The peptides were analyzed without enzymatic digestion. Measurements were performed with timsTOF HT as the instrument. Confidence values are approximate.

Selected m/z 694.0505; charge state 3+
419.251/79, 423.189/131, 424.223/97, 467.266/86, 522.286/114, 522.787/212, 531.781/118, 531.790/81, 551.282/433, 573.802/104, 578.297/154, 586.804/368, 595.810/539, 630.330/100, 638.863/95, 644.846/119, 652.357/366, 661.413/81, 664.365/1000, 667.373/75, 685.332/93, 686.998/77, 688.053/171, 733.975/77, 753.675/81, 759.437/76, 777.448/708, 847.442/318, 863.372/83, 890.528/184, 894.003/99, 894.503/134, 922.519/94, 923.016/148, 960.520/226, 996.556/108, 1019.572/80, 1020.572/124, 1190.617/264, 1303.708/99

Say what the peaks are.
423.189 -> y(4) | 551.282 -> y(5) | 664.365 -> y(6) | 777.448 -> y(7) | 890.528 -> y(8) | 1019.572 -> y(9) | 847.442 -> b(8) | 424.223 -> b(8)++ | 960.520 -> b(9) | 1190.617 -> b(11) | 595.810 -> b(11)++ | 1303.708 -> b(12) | 652.357 -> b(12)++ | 894.003 -> b(16)++ | 922.519 -> b(17)++ | 759.437 -> y(7)-H2O | 522.286 -> b(10)-H2O++ | 586.804 -> b(11)-H2O++ | 688.053 -> parent-H2O+++ | 894.503 -> b(16)++ isotope | 923.016 -> b(17)++ isotope

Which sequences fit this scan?
TILHPNGNITELLLKEGFA
Assignment confidence: 0.99
Other possibilities: none in contention

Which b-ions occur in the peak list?
b8, b9, b11, b12, b16 and b17.

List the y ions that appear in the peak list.
y4, y5, y6, y7, y8 and y9.